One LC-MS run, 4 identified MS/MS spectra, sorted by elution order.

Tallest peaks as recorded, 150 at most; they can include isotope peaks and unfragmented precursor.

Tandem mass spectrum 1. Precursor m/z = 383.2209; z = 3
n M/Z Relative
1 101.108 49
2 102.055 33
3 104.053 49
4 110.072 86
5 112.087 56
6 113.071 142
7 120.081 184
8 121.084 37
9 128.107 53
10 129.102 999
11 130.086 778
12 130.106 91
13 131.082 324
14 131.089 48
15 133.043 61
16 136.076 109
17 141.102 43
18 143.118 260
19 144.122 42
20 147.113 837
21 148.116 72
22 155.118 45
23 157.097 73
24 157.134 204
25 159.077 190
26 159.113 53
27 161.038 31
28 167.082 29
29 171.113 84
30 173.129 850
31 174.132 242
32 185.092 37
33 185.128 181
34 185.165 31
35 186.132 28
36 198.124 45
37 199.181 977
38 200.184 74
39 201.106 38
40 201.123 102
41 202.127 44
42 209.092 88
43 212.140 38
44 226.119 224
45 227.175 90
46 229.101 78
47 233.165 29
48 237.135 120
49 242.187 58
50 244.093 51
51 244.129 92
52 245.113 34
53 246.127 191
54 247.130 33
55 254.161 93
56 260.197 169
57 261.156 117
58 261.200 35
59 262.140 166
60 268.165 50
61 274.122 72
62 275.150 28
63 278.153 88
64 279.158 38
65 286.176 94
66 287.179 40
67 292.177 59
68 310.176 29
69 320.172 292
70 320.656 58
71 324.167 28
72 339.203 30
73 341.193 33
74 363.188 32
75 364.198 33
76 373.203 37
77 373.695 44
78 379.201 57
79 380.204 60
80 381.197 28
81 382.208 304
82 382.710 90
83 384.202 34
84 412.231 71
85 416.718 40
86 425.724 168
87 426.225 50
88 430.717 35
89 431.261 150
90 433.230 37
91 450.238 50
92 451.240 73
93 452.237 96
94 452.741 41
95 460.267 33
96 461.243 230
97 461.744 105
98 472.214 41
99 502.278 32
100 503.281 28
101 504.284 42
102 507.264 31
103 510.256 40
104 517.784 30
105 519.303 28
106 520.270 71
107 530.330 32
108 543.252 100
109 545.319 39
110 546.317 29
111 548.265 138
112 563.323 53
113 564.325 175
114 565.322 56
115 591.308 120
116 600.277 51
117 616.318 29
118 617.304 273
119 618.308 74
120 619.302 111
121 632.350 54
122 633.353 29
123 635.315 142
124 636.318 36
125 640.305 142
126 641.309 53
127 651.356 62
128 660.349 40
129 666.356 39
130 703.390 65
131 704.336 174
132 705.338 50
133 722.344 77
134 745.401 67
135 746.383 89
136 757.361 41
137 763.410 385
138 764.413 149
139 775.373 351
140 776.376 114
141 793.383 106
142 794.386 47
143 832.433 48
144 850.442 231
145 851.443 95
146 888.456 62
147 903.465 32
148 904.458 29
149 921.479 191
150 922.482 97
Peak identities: imm(K) = 101.108, imm(R-NH3) = 112.087, imm(F) = 120.081, imm(F) 13C = 121.084, y1-H2O+ = 129.102, y1-NH3+ = 130.086, y1-H2O+ 13C = 130.106, y1-NH3+ 13C = 131.089, y1+ = 147.113, y1+ 13C = 148.116, a2+ = 199.181, a2+ 13C = 200.184, b2+ = 227.175, y2-H2O+ = 244.129, y2-NH3+ = 245.113, y2+ = 262.140, int(SPR) = 341.193, y3+ = 363.188, y6-H2O++ = 373.203, y6-NH3++ = 373.695, int(ASPR) = 412.231, y7-H2O++ = 416.718, y7++ = 425.724, y7++ 13C = 426.225, y8-H2O++ = 452.237, y8-H2O++ 13C = 452.741, y8++ = 461.243, y8++ 13C = 461.744, int(PRFT) = 502.278, y4+ = 510.256, y9++ = 517.784, int(PRFTD) = 617.304, int(PRFTD) 13C = 618.308, y5+ = 666.356, y6-H2O+ = 745.401, y6-NH3+ = 746.383, y6+ = 763.410, y6+ 13C = 764.413, y7-H2O+ = 832.433, y7+ = 850.442, y7+ 13C = 851.443, y8-H2O+ = 903.465, y8+ = 921.479, y8+ 13C = 922.482
Top hit: LIASPRFTDK
Match probability: 99%
Alternatives: none in contention

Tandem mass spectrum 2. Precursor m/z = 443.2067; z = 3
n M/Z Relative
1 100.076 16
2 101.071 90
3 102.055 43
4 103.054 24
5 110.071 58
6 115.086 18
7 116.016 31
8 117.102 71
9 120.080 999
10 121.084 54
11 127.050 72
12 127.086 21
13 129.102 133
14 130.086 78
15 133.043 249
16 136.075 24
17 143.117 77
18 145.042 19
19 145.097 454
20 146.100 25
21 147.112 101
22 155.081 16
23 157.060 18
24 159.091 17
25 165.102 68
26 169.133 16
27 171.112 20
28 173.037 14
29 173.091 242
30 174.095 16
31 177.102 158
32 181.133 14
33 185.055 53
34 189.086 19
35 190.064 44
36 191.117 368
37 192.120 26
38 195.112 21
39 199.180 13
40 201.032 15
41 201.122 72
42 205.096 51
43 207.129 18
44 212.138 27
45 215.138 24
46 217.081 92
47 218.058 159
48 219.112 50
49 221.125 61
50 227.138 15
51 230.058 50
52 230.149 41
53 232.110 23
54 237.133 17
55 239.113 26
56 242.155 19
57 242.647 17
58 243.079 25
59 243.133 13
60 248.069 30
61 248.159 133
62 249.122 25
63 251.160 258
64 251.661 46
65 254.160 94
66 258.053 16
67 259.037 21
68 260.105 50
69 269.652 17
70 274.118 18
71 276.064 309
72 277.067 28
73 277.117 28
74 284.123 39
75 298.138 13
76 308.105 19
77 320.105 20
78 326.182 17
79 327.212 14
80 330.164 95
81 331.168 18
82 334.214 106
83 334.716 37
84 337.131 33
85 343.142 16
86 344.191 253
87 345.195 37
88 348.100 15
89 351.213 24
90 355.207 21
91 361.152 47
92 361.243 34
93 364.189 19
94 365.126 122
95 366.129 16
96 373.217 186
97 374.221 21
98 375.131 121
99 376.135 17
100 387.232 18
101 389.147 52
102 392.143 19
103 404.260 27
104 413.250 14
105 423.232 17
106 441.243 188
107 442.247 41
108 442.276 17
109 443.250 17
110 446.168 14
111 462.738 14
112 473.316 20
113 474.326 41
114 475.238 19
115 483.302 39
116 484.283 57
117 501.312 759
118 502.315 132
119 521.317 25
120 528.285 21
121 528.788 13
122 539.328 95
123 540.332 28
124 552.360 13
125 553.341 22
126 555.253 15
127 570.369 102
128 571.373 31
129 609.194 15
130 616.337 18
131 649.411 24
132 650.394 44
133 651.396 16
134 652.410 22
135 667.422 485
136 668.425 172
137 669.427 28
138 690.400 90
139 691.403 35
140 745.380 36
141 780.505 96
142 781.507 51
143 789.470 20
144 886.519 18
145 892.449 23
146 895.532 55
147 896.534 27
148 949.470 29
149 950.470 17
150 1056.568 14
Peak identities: imm(E) = 102.055, imm(F) = 120.080, imm(F) 13C = 121.084, y1-H2O+ = 129.102, y1-NH3+ = 130.086, imm(C(cam)) = 133.043, y1+ = 147.112, a2+ = 191.117, a2+ 13C = 192.120, b2+ = 219.112, y2-H2O+ = 230.149, y4-H2O++ = 242.155, y4-NH3++ = 242.647, y2+ = 248.159, y4++ = 251.160, y4++ 13C = 251.661, int(PRT) = 355.207, y6-H2O++ = 364.189, int(FC(+57.02)G) = 365.126, int(FC(+57.02)G) 13C = 366.129, y3-NH3+ = 387.232, int(FED) = 392.143, y3+ = 404.260, y8++ = 475.238, y4-H2O+ = 483.302, y4-NH3+ = 484.283, y4+ = 501.312, y4+ 13C = 502.315, y9++ = 555.253, y5+ = 616.337, y6+ = 745.380, y7+ = 892.449, y8+ = 949.470, y8+ 13C = 950.470
Top hit: AFC(+57.02)GFEDPRTK
Match probability: 99%
Alternatives: none in contention
Probably mixed in: TAVC(+57.02)DIPPRGLK (3+), giving b2+ = 173.091, y4+ = 473.316, y5+ = 570.369, y6+ = 667.422, y7+ = 780.505, y8+ = 895.532

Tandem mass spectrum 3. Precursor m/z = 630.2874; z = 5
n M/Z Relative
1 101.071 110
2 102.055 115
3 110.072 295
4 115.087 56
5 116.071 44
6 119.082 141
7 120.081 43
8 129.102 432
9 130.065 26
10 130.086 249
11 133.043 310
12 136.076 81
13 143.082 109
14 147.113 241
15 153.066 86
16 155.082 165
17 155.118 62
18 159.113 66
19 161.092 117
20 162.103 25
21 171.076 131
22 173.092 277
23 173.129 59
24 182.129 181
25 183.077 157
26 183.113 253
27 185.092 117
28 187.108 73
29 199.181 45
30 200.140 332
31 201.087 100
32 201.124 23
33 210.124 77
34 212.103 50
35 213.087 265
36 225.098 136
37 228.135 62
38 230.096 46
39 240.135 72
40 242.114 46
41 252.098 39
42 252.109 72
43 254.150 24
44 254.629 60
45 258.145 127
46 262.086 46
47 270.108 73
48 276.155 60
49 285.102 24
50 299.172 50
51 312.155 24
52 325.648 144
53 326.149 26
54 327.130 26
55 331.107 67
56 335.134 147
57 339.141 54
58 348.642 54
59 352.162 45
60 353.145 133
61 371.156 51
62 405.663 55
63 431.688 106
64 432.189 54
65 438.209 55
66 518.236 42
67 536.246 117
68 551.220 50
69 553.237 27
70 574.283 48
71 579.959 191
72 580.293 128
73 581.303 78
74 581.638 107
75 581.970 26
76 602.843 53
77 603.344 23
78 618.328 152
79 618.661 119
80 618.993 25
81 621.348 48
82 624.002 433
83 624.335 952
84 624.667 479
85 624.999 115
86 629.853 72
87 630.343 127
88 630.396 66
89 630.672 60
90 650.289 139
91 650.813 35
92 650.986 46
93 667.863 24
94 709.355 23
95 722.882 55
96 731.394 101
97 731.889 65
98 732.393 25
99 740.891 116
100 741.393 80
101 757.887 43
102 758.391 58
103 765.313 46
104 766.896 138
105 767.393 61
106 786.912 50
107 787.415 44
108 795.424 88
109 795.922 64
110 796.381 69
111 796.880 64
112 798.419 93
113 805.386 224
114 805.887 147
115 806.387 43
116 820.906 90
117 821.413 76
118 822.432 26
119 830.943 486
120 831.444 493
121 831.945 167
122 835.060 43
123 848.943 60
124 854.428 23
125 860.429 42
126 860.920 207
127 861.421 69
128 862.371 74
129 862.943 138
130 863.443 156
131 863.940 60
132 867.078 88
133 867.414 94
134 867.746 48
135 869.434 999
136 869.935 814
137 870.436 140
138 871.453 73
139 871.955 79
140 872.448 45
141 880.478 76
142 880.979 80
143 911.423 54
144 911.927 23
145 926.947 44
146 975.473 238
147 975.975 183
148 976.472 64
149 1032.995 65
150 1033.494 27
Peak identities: a1+ = 102.055, imm(H) = 110.072, y1-H2O+ = 129.102, y1-NH3+ = 130.086, imm(C(cam)) = 133.043, y1+ = 147.113, a2+ = 173.092, b2-H2O+ = 183.077, b2+ = 201.087, y2-H2O+ = 258.145, b3-H2O+ = 270.108, y2+ = 276.155, int(PDV) = 312.155, int(NPD) = 327.130, int(SHN) = 339.141, b4-H2O+ = 371.156, int(VSHN) = 438.209, int(PDVSH) = 536.246, y14+++ = 579.959, y14+++ 13C = 580.293, int(PDVSHN) = 650.289, y12++ = 740.891, y12++ 13C = 741.393, y6-H2O+ = 758.391, y20+++ = 796.381, y13++ = 820.906, y13++ 13C = 821.413, y14-H2O++ = 860.429, y14-NH3++ = 860.920, y14-NH3++ 13C = 861.421, y22+++ = 867.078, y22+++ 13C = 867.414, y22+++ 13C2 = 867.746, y14++ = 869.434, y14++ 13C = 869.935, y14++ 13C2 = 870.436, y15++ = 926.947, y16++ = 975.473, y16++ 13C = 975.975, y16++ 13C2 = 976.472
Top hit: EASTC(+57.02)PDVSHNPDPC(+57.02)SLNPHRRSWAEK
Match probability: 90%
Alternatives: none in contention

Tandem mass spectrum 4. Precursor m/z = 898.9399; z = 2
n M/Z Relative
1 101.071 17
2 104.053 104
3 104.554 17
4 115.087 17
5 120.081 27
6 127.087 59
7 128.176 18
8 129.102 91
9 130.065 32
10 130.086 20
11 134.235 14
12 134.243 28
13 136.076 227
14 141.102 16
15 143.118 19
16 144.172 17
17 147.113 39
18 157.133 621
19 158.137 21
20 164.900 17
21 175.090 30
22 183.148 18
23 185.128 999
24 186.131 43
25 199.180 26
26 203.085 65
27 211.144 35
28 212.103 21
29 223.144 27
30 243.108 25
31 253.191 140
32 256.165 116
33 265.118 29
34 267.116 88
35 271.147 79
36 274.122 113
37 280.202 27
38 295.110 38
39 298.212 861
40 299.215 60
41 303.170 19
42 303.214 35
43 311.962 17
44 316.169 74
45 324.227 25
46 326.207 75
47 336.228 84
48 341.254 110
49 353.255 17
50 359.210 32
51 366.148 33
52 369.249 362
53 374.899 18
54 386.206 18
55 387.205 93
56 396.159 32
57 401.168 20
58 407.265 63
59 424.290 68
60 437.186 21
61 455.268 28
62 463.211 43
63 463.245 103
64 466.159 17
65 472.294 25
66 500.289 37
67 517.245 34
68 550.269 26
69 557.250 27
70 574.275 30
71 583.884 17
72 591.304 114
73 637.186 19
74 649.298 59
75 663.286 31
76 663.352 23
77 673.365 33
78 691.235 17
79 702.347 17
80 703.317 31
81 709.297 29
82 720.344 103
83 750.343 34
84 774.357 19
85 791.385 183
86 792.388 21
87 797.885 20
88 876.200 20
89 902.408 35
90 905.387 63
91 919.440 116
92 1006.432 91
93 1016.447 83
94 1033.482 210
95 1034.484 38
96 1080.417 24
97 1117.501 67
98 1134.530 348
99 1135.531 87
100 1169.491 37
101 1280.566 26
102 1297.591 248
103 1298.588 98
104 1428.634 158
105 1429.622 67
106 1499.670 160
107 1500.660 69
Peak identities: imm(Q) = 101.071, imm(M) = 104.053, y1-H2O+ = 129.102, y1-NH3+ = 130.086, imm(Y) = 136.076, y1+ = 147.113, a2+ = 157.133, a2+ 13C = 158.137, int(AM-CO) = 175.090, b2+ = 185.128, b2+ 13C = 186.131, int(AM) = 203.085, int(NQ) = 243.108, int(YT) = 265.118, int(MY-CO) = 267.116, b3-H2O+ = 280.202, int(MY) = 295.110, b3+ = 298.212, b3+ 13C = 299.215, y2+ = 303.214, int(LAM) = 316.169, a4+ = 341.254, int(AMY) = 366.148, b4+ = 369.249, int(MYT) = 396.159, y3+ = 463.245, a5+ = 472.294, b5+ = 500.289, y8++ = 517.245, y4-NH3+ = 574.275, y4+ = 591.304, y10++ = 649.298, b6+ = 663.352, y5-NH3+ = 703.317, y5+ = 720.344, y12++ = 750.343, y6-NH3+ = 774.357, y6+ = 791.385, y6+ 13C = 792.388, y7-NH3+ = 902.408, y7+ = 919.440, y8-NH3+ = 1016.447, y8+ = 1033.482, y8+ 13C = 1034.484, y9-NH3+ = 1117.501, y9+ = 1134.530, y9+ 13C = 1135.531, y10-NH3+ = 1280.566, y10+ = 1297.591, y10+ 13C = 1298.588, y11+ = 1428.634, y12+ = 1499.670
Top hit: ALLAMYTNQAEQC(+57.02)RK
Match probability: 99%
Alternatives: none in contention

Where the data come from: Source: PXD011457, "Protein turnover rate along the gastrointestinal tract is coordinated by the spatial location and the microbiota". The sample material stems from Mus musculus. Conditions of this sample: fraction: SAX fraction pH 11. Digestion of the proteins employed trypsin. Fragmentation used: HCD.